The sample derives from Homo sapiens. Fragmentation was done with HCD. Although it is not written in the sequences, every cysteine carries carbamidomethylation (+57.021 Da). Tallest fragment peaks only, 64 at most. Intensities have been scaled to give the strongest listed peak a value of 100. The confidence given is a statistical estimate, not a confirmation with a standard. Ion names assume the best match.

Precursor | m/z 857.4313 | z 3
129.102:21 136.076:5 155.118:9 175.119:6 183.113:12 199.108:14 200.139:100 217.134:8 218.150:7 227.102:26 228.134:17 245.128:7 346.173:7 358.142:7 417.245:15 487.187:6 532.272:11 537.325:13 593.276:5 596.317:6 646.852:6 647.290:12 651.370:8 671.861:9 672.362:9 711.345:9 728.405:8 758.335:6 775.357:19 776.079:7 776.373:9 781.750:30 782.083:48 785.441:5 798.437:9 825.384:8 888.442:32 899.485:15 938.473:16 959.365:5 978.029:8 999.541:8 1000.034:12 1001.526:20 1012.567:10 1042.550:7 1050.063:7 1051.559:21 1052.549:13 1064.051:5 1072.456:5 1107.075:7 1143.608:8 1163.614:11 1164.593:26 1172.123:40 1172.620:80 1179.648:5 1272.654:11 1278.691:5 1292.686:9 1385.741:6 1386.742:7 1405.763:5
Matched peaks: y1 (175.119); a2 (199.108); b2 (227.102); b3 (358.142); b4 (487.187); y4 (537.325); y5 (651.370); y6 (798.437); y7 (899.485); y17 2+ (978.029); y8 (1012.567); y18 2+ (1042.550); b10 (1072.456); y19 2+ (1107.075); y9 (1143.608); y10 (1272.654); y11 (1385.741); y11 13C (1386.742)
Top hit: PEMEESGAQLLLEMLTFNPHKR, 99%
PTMs: none
Formula: C112H180N30O35S2
Mass error: +2.0 ppm
Explained intensity: 19%
Backbone bonds with an ion: 14 of 21
Observed mass: 2569.272 Da